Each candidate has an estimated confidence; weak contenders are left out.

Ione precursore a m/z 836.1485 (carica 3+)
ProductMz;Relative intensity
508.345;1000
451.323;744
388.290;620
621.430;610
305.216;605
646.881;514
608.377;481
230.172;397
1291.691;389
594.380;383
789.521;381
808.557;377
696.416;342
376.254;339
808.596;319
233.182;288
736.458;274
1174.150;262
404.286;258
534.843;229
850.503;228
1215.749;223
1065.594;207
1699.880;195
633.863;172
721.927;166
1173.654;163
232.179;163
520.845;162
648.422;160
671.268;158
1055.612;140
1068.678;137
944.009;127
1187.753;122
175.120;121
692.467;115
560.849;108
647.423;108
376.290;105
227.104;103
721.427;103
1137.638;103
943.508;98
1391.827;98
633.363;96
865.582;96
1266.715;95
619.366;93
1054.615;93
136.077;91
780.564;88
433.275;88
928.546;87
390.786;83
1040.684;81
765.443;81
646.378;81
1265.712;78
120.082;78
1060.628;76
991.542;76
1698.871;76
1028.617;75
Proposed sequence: (tmtpro)-AK(tmtpro)PYFPESQNDIGK(tmtpro) (0.99)
Calculated mass: 2505.4049 Da | Mass error: +7.5 ppm | Matched intensity: 51% | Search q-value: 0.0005 | Protein: Ankyrin-3 (Ank3, G5E8K5) | Protein positions: 1848-1861 | Neutral mass: 2505.424 Da | Residues whose order the peaks leave open: P3-Y4, P6-E7, S8-Q9
Labelled peaks: imm F (120.082), imm Y (136.077), int PE (227.104), cleaved tag (305.216), b1 (376.254), y1 (451.323), y2 (508.345), b4++ (534.843), b5++ (608.377), y3 (621.430), int PESQND (671.268), b7++ (721.427), b7++ M+1 (721.927), y4 (736.458), a2 (780.564), b2 (808.557), y5 (850.503), b11++ (943.508), b11++ M+1 (944.009), b12-NH3++ (991.542), a4 (1040.684), y7 (1065.594), b4 (1068.678), a5 (1187.753), b5 (1215.749), y9 (1291.691), y12 (1698.871)

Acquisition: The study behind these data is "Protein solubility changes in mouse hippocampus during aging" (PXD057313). This one is from Mus musculus. Recorded for this sample: run type: fraction series; material: hippocampus; fraction: 9. The proteins underwent trypsin digestion. Fragmentation by HCD; spectra measured on Orbitrap Exploris 480.